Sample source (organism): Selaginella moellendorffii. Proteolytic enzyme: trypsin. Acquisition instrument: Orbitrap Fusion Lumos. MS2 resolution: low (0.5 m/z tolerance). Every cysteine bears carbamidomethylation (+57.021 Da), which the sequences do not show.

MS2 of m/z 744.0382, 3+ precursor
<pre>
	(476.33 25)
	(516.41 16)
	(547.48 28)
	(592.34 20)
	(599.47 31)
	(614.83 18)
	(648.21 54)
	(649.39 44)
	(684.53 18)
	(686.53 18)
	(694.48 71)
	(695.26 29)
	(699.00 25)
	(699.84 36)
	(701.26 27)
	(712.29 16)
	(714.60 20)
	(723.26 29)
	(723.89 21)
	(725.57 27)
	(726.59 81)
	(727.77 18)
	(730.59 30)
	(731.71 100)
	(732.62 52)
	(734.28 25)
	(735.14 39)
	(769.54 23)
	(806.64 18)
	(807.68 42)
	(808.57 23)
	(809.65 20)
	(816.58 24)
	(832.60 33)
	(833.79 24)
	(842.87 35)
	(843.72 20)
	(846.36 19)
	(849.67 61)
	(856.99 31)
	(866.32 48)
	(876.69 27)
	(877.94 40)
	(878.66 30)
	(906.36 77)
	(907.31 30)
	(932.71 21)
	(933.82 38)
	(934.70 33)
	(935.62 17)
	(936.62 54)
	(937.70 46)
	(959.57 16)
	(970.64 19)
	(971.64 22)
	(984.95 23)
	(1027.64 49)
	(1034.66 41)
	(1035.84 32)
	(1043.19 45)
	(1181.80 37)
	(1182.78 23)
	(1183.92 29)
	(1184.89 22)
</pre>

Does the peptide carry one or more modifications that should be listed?
Nope.

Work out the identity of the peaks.
476.33 -> y(4), 547.48 -> y(5) +A, 694.48 -> y(6) +F, 807.68 -> y(7) +L, 936.62 -> y(8) +E, 816.58 -> y(15)++, 866.32 -> y(16)++ +V, 599.47 -> b(6), 686.53 -> b(7) +S, 849.67 -> b(8) +Y, 1034.66 -> b(11) +GAG, 1181.80 -> b(12) +F, 648.21 -> b(13)++ +I, 842.87 -> b(16)++ +ELF, 877.94 -> b(17)++ +A, 933.82 -> b(18)-H2O++, 808.57 -> y(7) iso1, 1035.84 -> b(11) iso1, 1182.78 -> b(12) iso1

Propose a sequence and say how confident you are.
EALGEVSYGAGFIELFAEEAK, 99%

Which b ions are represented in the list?
b6, b7, b8, b11, b12, b13, b16 and b17.

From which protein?
Succinate-semialdehyde dehydrogenase (SELMODRAFT_94736, D8RJV5), residues 118 to 138 (shared; other genes: 1).

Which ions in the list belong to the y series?
y4, y5, y6, y7, y8, y15 and y16.

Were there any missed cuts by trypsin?
Missed cleavages: none.